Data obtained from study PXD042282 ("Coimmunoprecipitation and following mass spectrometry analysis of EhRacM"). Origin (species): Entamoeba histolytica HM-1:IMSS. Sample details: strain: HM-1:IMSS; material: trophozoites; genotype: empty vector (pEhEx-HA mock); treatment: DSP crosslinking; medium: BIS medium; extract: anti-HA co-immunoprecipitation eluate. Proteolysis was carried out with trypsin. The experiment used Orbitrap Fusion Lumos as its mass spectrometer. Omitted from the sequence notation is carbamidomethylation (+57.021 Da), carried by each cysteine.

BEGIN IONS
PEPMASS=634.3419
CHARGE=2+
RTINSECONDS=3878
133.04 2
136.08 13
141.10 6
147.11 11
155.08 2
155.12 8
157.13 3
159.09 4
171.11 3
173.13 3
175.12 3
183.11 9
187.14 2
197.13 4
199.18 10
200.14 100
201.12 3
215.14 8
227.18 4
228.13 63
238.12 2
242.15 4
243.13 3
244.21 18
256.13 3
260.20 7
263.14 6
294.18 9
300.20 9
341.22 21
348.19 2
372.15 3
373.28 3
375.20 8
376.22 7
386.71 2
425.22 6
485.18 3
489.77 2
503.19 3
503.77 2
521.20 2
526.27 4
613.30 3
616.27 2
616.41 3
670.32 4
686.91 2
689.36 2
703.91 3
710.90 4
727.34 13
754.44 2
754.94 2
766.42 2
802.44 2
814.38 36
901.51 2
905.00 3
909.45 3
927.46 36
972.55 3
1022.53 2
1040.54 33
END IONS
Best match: NIILSGGSTMFK 0.99
Molecular formula: C56H94N14O17S
Precursor mass error: +4.0 ppm
Bonds covered: 10 of 11
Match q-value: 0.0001
Neutral mass: 1266.669 Da
Identified fragments: 147.11 [y1], 294.18 [y2], 425.22 [y3], 526.27 [y4], 613.30 [y5], 670.32 [y6], 727.34 [y7], 814.38 [y8], 927.46 [y9], 1040.54 [y10], 228.13 [b2], 341.22 [b3], 909.45 [y9-H2O], 1022.53 [y10-H2O], 200.14 [a2], 173.13 [int LS-CO], 183.11 [int LS-H2O], 199.18 [int II-CO], 201.12 [int LS], 227.18 [int II]